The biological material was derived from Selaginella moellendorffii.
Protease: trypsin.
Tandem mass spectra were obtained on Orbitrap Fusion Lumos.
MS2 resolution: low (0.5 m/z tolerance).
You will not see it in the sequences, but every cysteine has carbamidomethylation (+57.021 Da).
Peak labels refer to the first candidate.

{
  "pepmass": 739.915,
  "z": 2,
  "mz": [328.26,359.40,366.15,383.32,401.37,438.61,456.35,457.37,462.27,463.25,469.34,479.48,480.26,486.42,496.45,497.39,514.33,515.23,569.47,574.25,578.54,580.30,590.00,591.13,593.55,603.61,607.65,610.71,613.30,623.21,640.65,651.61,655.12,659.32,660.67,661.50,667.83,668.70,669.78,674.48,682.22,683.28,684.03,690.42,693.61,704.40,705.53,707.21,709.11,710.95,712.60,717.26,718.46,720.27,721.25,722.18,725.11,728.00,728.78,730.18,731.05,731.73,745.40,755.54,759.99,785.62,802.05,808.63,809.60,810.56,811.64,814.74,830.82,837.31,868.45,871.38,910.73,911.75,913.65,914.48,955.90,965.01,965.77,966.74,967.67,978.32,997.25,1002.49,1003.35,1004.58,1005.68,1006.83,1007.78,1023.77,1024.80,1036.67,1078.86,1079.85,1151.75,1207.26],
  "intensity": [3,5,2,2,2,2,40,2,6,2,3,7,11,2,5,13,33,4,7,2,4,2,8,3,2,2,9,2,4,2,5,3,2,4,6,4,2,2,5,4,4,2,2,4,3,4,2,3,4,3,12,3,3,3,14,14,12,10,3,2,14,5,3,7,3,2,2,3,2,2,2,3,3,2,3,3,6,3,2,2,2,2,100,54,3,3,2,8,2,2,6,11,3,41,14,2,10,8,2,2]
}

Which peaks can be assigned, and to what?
{"359.40": "y3", "401.37": "b4", "456.35": "y4", "457.37": "y4 13C", "496.45": "b5-H2O", "497.39": "b5-NH3", "514.33": "b5", "515.23": "b5 13C", "569.47": "y5", "668.70": "y6", "731.05": "precursor-H2O^2+", "755.54": "y7", "910.73": "b9", "911.75": "b9 13C", "965.77": "y9", "966.74": "y9 13C", "1005.68": "b10-H2O", "1006.83": "b10-NH3", "1007.78": "b10-NH3 13C", "1023.77": "b10", "1024.80": "b10 13C", "1078.86": "y10", "1079.85": "y10 13C"}

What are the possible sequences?
GTNQIPISVLPPDK
Match confidence: firm, 99%
Competing matches: -

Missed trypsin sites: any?
None were missed.